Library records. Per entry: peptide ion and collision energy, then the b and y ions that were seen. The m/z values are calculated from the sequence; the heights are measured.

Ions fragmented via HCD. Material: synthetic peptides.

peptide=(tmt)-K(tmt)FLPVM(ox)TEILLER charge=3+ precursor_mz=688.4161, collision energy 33
BEGIN PEAKS
- 175.119 130 = y1
- 294.218 60 = b1++
- 304.162 10 = y2
- 367.752 250 = b2++
- 417.246 30 = y3
- 424.294 999 = b3++
- 472.820 60 = b4++
- 522.354 200 = b5++
- 530.330 40 = y4
- 587.428 20 = b1
- 595.872 70 = b6++
- 608.834 50 = y10++
- 643.414 70 = y5
- 646.396 20 = b7++
- 710.917 90 = b8++
- 734.497 40 = b2
- 767.459 60 = b9++
- 772.456 50 = y6
- 824.001 30 = b10++
- 847.581 70 = b3
- 873.504 60 = y7
- 1020.539 30 = y8
- 1119.608 10 = y9
- 1216.661 70 = y10
END PEAKS

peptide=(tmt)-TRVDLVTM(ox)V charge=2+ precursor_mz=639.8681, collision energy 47
BEGIN PEAKS
- 118.086 20 = y1
- 265.122 30 = y2
- 331.218 20 = b1
- 351.211 999 = b4++
- 407.753 120 = b5++
- 457.287 70 = b6++
- 487.319 30 = b2
- 507.811 20 = b7++
- 578.322 10 = y5
- 586.387 20 = b3
- 701.414 240 = b4
- 814.498 80 = b5
- 913.567 20 = b6
END PEAKS

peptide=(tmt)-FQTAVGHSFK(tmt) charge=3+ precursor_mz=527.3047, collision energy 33
BEGIN PEAKS
- 374.221 280 = y4++
- 376.276 250 = y1
- 377.239 40 = b1
- 402.732 160 = y5++
- 452.266 50 = y6++
- 485.769 230 = b7++
- 487.785 20 = y7++
- 505.297 80 = b2
- 523.344 519 = y2
- 529.285 200 = b8++
- 538.309 10 = y8++
- 602.338 10 = y9++
- 602.819 20 = b9++
- 606.345 160 = b3
- 610.376 999 = y3
- 677.382 450 = b4
- 747.435 70 = y4
- 776.450 250 = b5
- 804.457 150 = y5
- 833.472 569 = b6
- 903.525 20 = y6
END PEAKS

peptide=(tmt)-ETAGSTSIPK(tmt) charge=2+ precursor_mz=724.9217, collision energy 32
BEGIN PEAKS
- 359.213 190 = b1
- 376.276 60 = y1
- 460.260 100 = b2
- 473.328 999 = y2
- 531.298 110 = b3
- 586.413 60 = y3
- 588.319 60 = b4
- 673.445 70 = y4
- 675.351 80 = b5
- 774.492 50 = y5
- 776.399 70 = b6
- 861.524 30 = y6
- 863.431 200 = b7
- 918.546 80 = y7
- 976.515 290 = b8
- 989.583 50 = y8
- 1090.631 70 = y9
END PEAKS

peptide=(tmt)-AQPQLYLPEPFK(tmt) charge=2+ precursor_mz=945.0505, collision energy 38
BEGIN PEAKS
- 301.207 609 = b1
- 376.276 400 = y1
- 429.266 999 = b2
- 523.344 50 = y2
- 526.319 30 = b3
- 620.397 879 = y3
- 654.377 240 = b4
- 749.440 40 = y4
- 767.461 230 = b5
- 846.492 559 = y5
- 930.525 250 = b6
- 959.576 110 = y6
- 1043.609 150 = b7
- 1122.640 50 = y7
- 1235.724 20 = y8
- 1269.704 40 = b9
- 1460.835 40 = y10
END PEAKS

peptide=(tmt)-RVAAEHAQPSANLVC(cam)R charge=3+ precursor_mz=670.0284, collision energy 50
BEGIN PEAKS
- 175.119 739 = y1
- 193.639 90 = b1++
- 278.692 120 = b3++
- 314.211 160 = b4++
- 335.150 190 = y2
- 378.732 999 = b5++
- 386.271 280 = b1
- 434.218 110 = y3
- 447.261 559 = b6++
- 482.780 190 = b7++
- 485.340 50 = b2
- 546.809 80 = b8++
- 547.302 100 = y4
- 556.377 150 = b3
- 627.414 280 = b4
- 661.345 80 = y5
- 732.382 140 = y6
- 756.457 879 = b5
- 819.414 230 = y7
- 893.515 80 = b6
- 916.467 400 = y8
- 964.553 50 = b7
- 1115.563 40 = y10
END PEAKS

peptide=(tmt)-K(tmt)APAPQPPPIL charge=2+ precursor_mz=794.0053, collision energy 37
BEGIN PEAKS
- 132.102 20 = y1
- 245.186 60 = y2
- 342.239 230 = y3
- 439.292 999 = y4
- 462.308 90 = b5++
- 526.337 739 = b6++
- 536.344 450 = y5
- 574.863 70 = b7++
- 587.428 529 = b1
- 623.390 20 = b8++
- 658.465 390 = b2
- 671.916 180 = b9++
- 755.518 30 = b3
- 826.555 250 = b4
- 923.608 10 = b5
- 1051.666 260 = b6
END PEAKS

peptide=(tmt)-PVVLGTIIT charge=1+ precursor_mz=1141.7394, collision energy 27
BEGIN PEAKS
- 426.291 150 = b2
- 525.360 370 = b3
- 638.444 460 = b4
- 695.465 190 = b5
- 796.513 490 = b6
- 909.597 889 = b7
- 1022.681 999 = b8
END PEAKS

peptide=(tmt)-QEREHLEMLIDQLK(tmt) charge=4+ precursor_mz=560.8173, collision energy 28
BEGIN PEAKS
- 245.184 30 = y2++
- 309.213 30 = y3++
- 366.726 30 = y4++
- 376.276 999 = y1
- 384.538 50 = b7+++
- 428.219 140 = b8+++
- 455.241 20 = b5++
- 465.913 140 = b9+++
- 489.360 460 = y2
- 503.608 30 = b10+++
- 511.783 30 = b6++
- 541.950 310 = b11+++
- 545.331 20 = y7++
- 576.304 170 = b7++
- 584.636 70 = b12+++
- 617.418 120 = y3
- 622.331 20 = b13+++
- 641.824 559 = b8++
- 698.366 989 = b9++
- 732.445 160 = y4
- 754.908 330 = b10++
- 812.422 280 = b11++
- 845.529 10 = y5
- 876.451 250 = b12++
END PEAKS

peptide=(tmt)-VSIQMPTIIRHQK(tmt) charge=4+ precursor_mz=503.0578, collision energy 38
BEGIN PEAKS
- 321.200 10 = y3++
- 329.239 80 = b1
- 376.276 90 = y1
- 399.251 30 = y4++
- 407.926 70 = y8+++
- 416.271 320 = b2
- 455.793 80 = y5++
- 504.334 170 = y2
- 512.335 170 = y6++
- 529.355 360 = b3
- 562.859 300 = y7++
- 611.385 999 = y8++
- 641.393 70 = y3
- 657.413 410 = b4
- 676.905 110 = y9++
- 788.454 40 = b5
END PEAKS

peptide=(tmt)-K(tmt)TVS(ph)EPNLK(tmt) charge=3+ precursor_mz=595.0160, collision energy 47
BEGIN PEAKS
- 294.218 300 = b1++
- 344.742 519 = b2++
- 350.731 50 = y4++
- 376.276 999 = y1
- 394.276 320 = b3++
- 489.360 500 = y2
- 587.428 240 = b1
- 603.403 410 = y3
- 688.476 120 = b2
- 700.456 729 = y4
- 787.544 60 = b3
- 829.498 100 = y5
END PEAKS